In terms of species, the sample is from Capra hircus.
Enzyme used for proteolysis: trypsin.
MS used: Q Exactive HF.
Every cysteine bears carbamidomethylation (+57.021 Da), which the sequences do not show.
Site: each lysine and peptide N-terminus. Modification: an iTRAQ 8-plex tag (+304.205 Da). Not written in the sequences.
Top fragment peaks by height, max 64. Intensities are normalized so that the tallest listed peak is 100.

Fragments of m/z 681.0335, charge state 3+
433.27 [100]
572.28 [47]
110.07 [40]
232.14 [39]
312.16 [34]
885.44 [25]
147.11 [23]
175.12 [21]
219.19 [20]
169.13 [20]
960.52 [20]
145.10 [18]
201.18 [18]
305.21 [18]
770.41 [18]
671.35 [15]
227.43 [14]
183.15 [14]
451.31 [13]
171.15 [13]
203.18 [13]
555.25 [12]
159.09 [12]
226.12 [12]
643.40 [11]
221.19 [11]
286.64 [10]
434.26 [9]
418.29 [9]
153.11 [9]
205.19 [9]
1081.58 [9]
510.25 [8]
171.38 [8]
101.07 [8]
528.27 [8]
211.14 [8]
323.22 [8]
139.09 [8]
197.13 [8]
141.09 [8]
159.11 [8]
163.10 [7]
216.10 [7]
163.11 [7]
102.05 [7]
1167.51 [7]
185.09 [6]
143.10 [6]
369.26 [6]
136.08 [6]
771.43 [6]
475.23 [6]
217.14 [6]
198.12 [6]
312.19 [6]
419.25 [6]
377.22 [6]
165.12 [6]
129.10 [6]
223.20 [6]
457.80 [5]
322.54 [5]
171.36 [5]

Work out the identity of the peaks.
b1 (433.27) | y5 (572.28) | y2 (232.14) | DPV internal (312.16) | y8 (885.44) | y1 (175.12) | b6 (960.52) | y7 (770.41) | y6 (671.35) | y5-NH3 (555.25) | b3 (643.40) | y5^2 (286.64) | y10 (1081.58) | Q immonium (101.07) | PLTTD internal (528.27) | y4 (475.23)

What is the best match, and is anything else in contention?
QPLTTDPVDVVPQDGR
How sure: secure
Other candidates: none

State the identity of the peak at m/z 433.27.
m/z 433.27 is assigned as b1, that is, the first residue (Q), charge 1+.

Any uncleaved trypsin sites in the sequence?
No site was missed.